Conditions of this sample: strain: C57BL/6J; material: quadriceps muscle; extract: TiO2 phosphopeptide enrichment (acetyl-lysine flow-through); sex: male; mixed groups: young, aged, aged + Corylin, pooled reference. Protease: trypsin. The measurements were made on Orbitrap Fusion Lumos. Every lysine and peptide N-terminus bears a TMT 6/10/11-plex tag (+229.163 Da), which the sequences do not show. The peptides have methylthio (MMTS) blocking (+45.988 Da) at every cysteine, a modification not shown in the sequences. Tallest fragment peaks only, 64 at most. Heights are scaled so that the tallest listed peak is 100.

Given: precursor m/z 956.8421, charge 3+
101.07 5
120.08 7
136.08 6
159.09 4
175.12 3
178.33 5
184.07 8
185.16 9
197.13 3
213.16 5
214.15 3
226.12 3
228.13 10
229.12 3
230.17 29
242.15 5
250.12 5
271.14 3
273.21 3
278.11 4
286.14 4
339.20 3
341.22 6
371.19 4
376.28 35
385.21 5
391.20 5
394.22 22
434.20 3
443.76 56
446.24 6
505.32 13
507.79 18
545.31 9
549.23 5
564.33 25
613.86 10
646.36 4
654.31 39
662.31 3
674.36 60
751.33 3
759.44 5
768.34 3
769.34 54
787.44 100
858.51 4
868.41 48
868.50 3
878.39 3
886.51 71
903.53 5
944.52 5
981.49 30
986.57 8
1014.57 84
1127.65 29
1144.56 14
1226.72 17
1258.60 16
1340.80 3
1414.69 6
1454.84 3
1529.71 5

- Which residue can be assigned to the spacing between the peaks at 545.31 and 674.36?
  Between the peaks lies a gap of 129.05, matching glutamate (E), for which the residue mass is 129.04.

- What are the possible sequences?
  #1 SEVELVQIVIDGVNYLVDCEK (99%)

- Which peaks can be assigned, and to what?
  101.07 is Imm-Q | 136.08 is Imm-Y | 185.16 is internal LV-CO | 213.16 is internal LV | 214.15 is internal QI-CO | 228.13 is internal VQ | 229.12 is internal EV | 230.17 is cleaved tag | 242.15 is internal QI | 250.12 is internal NY-CO | 271.14 is internal GVN | 278.11 is internal NY | 286.14 is internal IDG | 341.22 is internal LVQ | 376.28 is y1+ | 385.21 is internal VIDG | 391.20 is internal NYL | 434.20 is internal GVNY | 446.24 is b2+ | 505.32 is y2+ | 545.31 is b3+ | 646.36 is a4+ | 654.31 is y3+ | 674.36 is b4+ | 751.33 is y4-H2O+ | 759.44 is a5+ | 769.34 is y4+ | 787.44 is b5+ | 858.51 is a6+ | 868.41 is y5+ | 868.50 is b6-H2O+ | 886.51 is b6+ | 981.49 is y6+ | 986.57 is a7+ | 1014.57 is b7+ | 1127.65 is b8+ | 1144.56 is y7+ | 1226.72 is b9+ | 1258.60 is y8+ | 1414.69 is y10+ | 1454.84 is b11+ | 1529.71 is y11+